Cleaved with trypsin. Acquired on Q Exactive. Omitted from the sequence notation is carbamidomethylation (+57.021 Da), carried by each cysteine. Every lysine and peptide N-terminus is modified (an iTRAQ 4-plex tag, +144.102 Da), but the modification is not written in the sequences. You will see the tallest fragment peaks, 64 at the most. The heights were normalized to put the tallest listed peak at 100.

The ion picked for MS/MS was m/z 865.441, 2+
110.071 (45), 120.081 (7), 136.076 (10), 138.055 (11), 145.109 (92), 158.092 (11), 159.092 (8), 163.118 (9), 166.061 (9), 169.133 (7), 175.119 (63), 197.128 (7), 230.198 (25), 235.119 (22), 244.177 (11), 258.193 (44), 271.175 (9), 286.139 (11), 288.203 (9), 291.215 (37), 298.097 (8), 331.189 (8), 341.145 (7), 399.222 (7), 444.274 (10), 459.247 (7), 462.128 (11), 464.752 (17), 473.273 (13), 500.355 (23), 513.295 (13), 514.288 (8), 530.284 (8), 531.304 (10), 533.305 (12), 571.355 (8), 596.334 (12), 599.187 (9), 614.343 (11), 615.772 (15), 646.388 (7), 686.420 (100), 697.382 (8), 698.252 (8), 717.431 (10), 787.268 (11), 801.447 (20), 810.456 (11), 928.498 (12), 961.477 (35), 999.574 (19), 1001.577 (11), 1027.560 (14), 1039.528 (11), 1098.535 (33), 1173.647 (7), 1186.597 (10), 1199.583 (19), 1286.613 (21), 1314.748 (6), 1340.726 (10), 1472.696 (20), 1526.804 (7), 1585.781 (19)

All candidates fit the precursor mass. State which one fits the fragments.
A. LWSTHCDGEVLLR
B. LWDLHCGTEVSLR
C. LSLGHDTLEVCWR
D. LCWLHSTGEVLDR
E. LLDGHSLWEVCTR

A = LWSTHCDGEVLLR.

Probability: 0.99
Labelled peaks:
110.071,immonium H
145.109,cleaved tag
158.092,y1-NH3
159.092,immonium W
175.119,y1
230.198,a1
258.193,b1
271.175,y2-NH3
286.139,internal GEV
288.203,y2
298.097,internal HC
399.222,internal GEVL
444.274,b2
462.128,internal CDGE
500.355,y4
513.295,b3-H2O
531.304,b3
614.343,b4-H2O
615.772,b9++
686.420,y6
801.447,y7
961.477,y8
1098.535,y9
1199.583,y10
1286.613,y11
1472.696,y12